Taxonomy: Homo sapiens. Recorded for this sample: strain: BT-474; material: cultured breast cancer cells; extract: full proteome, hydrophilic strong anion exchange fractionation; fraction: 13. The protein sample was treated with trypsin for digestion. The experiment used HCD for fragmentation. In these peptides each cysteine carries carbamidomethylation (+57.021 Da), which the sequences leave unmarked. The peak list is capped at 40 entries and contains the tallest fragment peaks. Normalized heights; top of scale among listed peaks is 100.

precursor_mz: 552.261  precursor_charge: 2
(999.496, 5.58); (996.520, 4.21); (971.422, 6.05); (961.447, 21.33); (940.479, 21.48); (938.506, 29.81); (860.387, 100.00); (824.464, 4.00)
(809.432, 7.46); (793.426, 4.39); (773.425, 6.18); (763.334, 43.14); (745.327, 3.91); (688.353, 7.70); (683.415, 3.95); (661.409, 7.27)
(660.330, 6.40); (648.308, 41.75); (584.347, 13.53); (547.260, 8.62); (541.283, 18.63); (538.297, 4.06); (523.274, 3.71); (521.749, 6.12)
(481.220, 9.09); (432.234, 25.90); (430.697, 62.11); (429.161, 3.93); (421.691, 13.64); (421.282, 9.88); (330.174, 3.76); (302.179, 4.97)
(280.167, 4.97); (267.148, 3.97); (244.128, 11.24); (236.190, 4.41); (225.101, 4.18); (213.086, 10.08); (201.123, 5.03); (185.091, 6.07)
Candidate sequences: {"[Carbamyl]-VTPDTDWAR": "99%"}
Mods: carbamylation on the N-terminus | Formula: C47H70N14O17 | Explained intensity: 60% | Cleavages seen: 6 of 8 | Source protein: ATP-citrate synthase (ACLY, P53396) | Residues: 34-42 | Neutral mass: 1102.507 Da
Peak assignments:
432.234 y3
547.260 y4
648.308 y5
763.334 y6
860.387 y7
430.697 y7^2+
481.220 y8^2+
244.128 b2
745.327 y6-H2O
421.691 y7-H2O^2+
185.091 int. PD-CO
213.086 int. PD
429.161 int. PDTD